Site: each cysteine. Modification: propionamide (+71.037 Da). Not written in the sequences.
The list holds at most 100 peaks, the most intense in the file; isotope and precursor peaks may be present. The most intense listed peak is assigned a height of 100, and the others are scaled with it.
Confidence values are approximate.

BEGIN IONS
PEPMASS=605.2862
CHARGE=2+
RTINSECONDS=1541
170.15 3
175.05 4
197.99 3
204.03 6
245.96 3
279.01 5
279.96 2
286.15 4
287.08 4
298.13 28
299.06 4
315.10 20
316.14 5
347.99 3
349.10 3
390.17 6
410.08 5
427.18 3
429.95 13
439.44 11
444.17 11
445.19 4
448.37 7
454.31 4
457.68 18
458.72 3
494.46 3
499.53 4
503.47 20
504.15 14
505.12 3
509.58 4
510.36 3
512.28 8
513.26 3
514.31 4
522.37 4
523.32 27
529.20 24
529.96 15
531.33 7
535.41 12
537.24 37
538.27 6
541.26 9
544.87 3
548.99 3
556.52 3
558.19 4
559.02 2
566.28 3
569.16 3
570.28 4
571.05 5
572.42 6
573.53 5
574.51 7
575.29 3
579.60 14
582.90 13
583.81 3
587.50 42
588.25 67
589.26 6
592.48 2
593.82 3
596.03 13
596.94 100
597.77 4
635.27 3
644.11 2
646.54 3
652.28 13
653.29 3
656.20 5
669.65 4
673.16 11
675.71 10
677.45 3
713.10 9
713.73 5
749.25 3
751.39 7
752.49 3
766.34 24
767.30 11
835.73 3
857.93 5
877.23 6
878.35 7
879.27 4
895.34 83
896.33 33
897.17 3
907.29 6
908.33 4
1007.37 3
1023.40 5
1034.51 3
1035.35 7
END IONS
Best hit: WQENDFSKR
Confidence: 99%
PTMs: none | Explained intensity: 36% | Backbone bonds with an ion: 8 of 8 | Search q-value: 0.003 | Observed mass: 1208.558 Da | Order not shown by the fragments: none
What each peak is: y1 (175.05) | y2-17 (286.15) | a2 (287.08) | b2-17 (298.13) | b2 (315.10) | y3 (390.17) | b3-17 (427.18) | b3 (444.17) | b3 isotope (445.19) | y4 (537.24) | y4 isotope (538.27) | b4 (558.19) | parent-18^2 (596.03) | y5-17 (635.27) | y5 (652.28) | y5 isotope (653.29) | b5-17 (656.20) | b5 (673.16) | y6 (766.34) | y6 isotope (767.30) | y7-17 (878.35) | y7 (895.34) | y7 isotope (896.33) | b7 (907.29) | b7 isotope (908.33) | y8 (1023.40) | b8 (1035.35)

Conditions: Source organism: Mus musculus. Cleavage enzyme: trypsin. These spectra were measured on LTQ Orbitrap Velos. Fragment tolerance: 0.5 m/z.